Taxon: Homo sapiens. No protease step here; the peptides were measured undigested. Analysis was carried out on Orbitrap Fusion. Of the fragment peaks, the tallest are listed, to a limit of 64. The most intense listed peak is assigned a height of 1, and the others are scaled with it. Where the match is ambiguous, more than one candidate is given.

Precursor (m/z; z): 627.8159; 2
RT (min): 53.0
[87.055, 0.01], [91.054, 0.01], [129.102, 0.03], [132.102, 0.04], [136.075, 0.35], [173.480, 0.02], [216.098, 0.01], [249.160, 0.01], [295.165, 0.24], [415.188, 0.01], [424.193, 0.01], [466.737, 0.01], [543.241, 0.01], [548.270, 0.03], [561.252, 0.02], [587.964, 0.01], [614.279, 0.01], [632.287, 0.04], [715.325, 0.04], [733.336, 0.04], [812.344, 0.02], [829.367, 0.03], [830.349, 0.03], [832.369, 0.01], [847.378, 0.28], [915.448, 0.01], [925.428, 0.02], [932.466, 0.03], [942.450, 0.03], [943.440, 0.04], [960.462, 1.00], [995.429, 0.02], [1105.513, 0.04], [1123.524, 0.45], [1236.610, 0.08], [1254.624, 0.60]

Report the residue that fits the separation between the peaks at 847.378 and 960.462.
The residue mass of leucine or isoleucine (L/I) is 113.084, which matches the gap of 113.084.

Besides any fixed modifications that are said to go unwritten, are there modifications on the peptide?
No modification to report.

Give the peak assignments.
y1 = 132.102; y2 = 295.165; b5 = 561.252; b6 = 632.287; b7 = 733.336; b8 = 847.378; b8++ = 424.193; b9 = 960.462; b10 = 1123.524; b5-H2O = 543.241; b6-H2O = 614.279; b7-H2O = 715.325; b8-H2O = 829.367; b8-NH3 = 830.349; b9-H2O = 942.450; b9-NH3 = 943.440; b10-H2O = 1105.513; a9 = 932.466; prec = 1254.624; int TN = 216.098; imm(N) = 87.055; imm(Y) = 136.075

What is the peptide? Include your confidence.
- KTDSEATNIYL	0.99

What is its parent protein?
RecQ-like DNA helicase BLM (BLM, P54132), residues 741 to 751.

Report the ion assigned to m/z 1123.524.
m/z 1123.524: b10, the first 10 residues (KTDSEATNIY), charge 1+.